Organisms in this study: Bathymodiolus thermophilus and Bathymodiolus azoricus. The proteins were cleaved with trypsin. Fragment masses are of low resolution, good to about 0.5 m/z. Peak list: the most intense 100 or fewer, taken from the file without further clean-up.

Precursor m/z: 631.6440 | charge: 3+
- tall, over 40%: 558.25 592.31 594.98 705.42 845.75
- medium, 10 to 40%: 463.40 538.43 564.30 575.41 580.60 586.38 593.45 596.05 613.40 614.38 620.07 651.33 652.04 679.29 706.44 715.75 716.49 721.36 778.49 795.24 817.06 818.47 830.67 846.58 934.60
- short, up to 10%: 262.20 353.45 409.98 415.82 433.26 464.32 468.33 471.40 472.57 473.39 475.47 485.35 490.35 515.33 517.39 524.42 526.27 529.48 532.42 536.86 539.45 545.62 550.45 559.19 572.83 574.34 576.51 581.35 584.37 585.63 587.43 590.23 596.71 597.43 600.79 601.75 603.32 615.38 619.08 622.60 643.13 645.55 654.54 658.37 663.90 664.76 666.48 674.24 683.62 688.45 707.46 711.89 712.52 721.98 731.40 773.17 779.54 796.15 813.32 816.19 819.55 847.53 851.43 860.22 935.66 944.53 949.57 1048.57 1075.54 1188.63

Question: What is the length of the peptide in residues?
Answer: A total of 16 residues.

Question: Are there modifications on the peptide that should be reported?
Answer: No.

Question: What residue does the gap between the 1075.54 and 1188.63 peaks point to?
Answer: The observed gap, 113.09, agrees with the residue mass of leucine or isoleucine (L/I), 113.08.

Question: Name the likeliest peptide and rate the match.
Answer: NKDLDPFNMLIENSSR, very high

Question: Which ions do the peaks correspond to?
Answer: y2 (262.20), y4 (463.40), y4 isotope (464.32), b4 (471.40), y8++ (475.47), y9++ (532.42), b9++ (538.43), y5-H2O (574.34), b5 (586.38), b5 isotope (587.43), y5 (592.31), y5 isotope (593.45), b10++ (594.98), b11++ (651.33), y11++ (654.54), y6 (705.42), y6 isotope (706.44), y12++ (711.89), b13++ (773.17), y7 (818.47), y7 isotope (819.55), b15++ (860.22), b8 (944.53), y8 (949.57), b9 (1075.54), b10 (1188.63)

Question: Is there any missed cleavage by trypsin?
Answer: 1: after K2.